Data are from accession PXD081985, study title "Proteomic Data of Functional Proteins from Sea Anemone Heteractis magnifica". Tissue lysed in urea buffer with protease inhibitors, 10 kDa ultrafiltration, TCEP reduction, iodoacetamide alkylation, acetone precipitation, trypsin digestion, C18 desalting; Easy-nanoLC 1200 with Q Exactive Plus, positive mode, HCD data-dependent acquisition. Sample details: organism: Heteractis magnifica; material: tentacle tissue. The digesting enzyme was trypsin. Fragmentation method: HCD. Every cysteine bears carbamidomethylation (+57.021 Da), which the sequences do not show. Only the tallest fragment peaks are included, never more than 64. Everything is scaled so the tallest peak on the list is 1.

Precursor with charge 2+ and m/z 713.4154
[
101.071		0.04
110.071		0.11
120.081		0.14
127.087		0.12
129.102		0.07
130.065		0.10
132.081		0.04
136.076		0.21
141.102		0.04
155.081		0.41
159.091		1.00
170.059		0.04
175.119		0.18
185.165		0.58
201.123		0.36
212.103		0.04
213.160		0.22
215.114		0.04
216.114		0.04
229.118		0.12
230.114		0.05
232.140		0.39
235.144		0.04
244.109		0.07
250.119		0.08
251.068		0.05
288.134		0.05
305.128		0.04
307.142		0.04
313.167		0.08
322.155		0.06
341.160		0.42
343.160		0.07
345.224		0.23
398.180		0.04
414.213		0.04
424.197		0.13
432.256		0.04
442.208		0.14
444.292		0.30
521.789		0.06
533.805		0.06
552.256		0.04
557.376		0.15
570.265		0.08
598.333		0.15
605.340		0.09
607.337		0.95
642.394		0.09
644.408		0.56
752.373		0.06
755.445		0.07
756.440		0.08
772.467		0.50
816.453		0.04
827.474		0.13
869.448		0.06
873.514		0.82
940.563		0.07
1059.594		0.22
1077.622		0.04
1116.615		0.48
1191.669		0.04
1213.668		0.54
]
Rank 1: IVPGWTQSIVIGR, confident
Chemical formula: C66H108N18O17 | Monoisotopic mass: 1424.8140 Da | Mass error: +1.6 ppm | Intensity explained: 80% | Cleavages seen: 11 of 12 | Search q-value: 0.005 | Observed mass: 1424.816 Da | Order not shown by the fragments: I1-V2
Fragment ions:
mz,ion
175.119,y1
232.140,y2
345.224,y3
444.292,y4
557.376,y5
644.408,y6
772.467,y7
873.514,y8
1059.594,y9
1116.615,y10
1213.668,y11
607.337,y11++
213.160,b2
869.448,b8
215.114,y2-NH3
755.445,y7-NH3
521.789,y9-NH3++
598.333,y11-H2O++
185.165,a2
127.087,PG-CO internal
155.081,PG internal
201.123,SI internal
212.103,TQ-H2O internal
216.114,GW-CO internal
230.114,TQ internal
244.109,GW internal
288.134,WT internal
341.160,PGW internal
442.208,PGWT internal
570.265,PGWTQ internal
101.071,imm. Q
159.091,imm. W